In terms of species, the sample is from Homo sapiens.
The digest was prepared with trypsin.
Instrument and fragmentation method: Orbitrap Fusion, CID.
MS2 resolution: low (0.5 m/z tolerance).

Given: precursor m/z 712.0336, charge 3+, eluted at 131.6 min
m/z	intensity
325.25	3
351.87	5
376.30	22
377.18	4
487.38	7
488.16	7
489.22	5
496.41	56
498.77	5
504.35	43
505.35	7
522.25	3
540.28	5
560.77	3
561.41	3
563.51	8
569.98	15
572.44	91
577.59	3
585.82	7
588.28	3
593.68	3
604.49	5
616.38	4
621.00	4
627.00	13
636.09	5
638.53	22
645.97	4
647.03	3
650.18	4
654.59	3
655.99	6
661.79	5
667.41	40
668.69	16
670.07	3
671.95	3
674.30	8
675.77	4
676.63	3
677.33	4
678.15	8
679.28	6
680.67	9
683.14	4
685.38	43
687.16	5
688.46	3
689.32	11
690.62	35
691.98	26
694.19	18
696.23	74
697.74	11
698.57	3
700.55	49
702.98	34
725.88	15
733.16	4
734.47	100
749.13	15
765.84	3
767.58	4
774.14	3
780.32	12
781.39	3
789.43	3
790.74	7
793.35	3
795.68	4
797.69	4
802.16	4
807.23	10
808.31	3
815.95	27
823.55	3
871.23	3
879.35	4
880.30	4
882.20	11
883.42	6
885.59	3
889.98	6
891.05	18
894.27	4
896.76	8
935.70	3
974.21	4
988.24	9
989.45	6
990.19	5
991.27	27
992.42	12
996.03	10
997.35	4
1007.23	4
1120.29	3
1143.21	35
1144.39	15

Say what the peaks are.
376.30 = y1 +K(tmt), 504.35 = y2 +Q, 667.41 = y3 +Y, 780.32 = y4 +L, 569.98 = y7 2+ +M(ox)PN, 627.00 = y8 2+ +N, 700.55 = y9 2+ +F, 749.13 = y10 2+ +P, 638.53 = b3 +(tmt)-FM(ox)N, 572.44 = b7 2+, 678.15 = b9 2+ +PN, 734.47 = b10 2+ +L, 815.95 = b11 2+ +Y, 496.41 = y6 2+ or a2, 505.35 = y2 iso1, 781.39 = y4 iso1

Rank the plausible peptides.
(tmt)-FM(ox)NPFNM(ox)PNLYQK(tmt)
Posterior probability: 99%
Close rivals: none in contention

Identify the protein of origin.
Stress-induced-phosphoprotein 1 (STIP1, P31948), residues 124 to 136.

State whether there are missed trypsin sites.
No missed cleavages.

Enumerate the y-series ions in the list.
y1, y2, y3, y4, y7, y8, y9 and y10.

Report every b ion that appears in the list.
b3, b7, b9, b10 and b11.